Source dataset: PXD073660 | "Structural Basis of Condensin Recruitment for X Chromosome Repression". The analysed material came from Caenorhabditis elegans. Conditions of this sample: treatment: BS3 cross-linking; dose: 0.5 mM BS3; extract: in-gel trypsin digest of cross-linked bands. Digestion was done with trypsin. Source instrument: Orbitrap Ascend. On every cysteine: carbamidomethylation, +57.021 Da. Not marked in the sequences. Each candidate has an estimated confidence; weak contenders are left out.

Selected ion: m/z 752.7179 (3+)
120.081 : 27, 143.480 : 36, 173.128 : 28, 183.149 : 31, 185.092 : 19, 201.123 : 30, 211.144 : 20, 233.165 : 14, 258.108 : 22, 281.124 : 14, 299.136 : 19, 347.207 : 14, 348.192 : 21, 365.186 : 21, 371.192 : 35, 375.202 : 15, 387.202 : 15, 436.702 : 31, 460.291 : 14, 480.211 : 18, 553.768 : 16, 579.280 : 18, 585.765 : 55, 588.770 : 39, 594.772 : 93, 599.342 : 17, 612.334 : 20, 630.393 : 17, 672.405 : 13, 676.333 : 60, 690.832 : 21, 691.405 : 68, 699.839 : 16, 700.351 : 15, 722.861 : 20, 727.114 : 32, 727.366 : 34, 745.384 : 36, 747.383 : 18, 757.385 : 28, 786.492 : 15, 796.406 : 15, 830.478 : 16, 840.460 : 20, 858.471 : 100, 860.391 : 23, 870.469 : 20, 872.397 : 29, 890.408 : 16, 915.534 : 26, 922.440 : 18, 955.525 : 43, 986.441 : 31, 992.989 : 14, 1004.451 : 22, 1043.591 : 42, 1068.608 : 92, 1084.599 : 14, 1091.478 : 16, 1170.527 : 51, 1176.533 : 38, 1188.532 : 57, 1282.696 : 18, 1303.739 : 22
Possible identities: unknown